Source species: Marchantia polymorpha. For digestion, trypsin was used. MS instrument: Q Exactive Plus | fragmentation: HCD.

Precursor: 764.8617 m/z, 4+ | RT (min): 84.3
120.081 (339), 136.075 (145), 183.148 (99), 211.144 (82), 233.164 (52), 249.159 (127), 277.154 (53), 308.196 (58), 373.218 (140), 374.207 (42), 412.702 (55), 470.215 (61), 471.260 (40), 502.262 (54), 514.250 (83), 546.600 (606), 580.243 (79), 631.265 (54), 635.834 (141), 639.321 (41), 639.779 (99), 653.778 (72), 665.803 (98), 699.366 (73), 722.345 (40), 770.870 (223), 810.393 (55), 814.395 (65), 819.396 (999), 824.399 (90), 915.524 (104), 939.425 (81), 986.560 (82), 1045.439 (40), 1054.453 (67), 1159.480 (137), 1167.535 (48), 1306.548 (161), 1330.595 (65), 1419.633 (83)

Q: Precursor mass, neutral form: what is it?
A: 3055.418 Da [(m/z − 1.00728) × 4].

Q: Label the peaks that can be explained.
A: 373.218 y3+, 502.262 y4+, 639.321 y5+, 824.399 y7+, 412.702 y7++, 939.425 y8+, 470.215 y8++, 1054.453 y9+, 1167.535 y10+, 1330.595 y11+, 665.803 y11++, 722.345 y12++, 770.870 y13++, 514.250 y13+++, 819.396 y14++, 546.600 y14+++, 277.154 b2+, 1045.439 b9+, 1159.480 b10+, 580.243 b10++, 1306.548 b11+, 653.778 b11++, 1419.633 b12+, 810.393 y14-H2O++, 249.159 a2+, 183.148 internal LP-CO, 211.144 internal LP, 308.196 internal LPP, 374.207 internal PIY, 471.260 internal PPIY, 699.366 internal PPIYLD, 120.081 immonium F, 136.075 immonium Y

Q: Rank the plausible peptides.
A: LYQDAHMADNFLPPIYLDN(+0.98)GQHEPTR
Reliability: 99%
Alternative assignments: nothing close

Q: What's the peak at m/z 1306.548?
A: The peak at m/z 1306.548 is b11+: the first 11 residues (LYQDAHMADNF), charge 1+.

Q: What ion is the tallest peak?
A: At m/z 819.396 the ion is y14++, which denotes the last 14 residues (PPIYLDNGQHEPTR), charge 2+.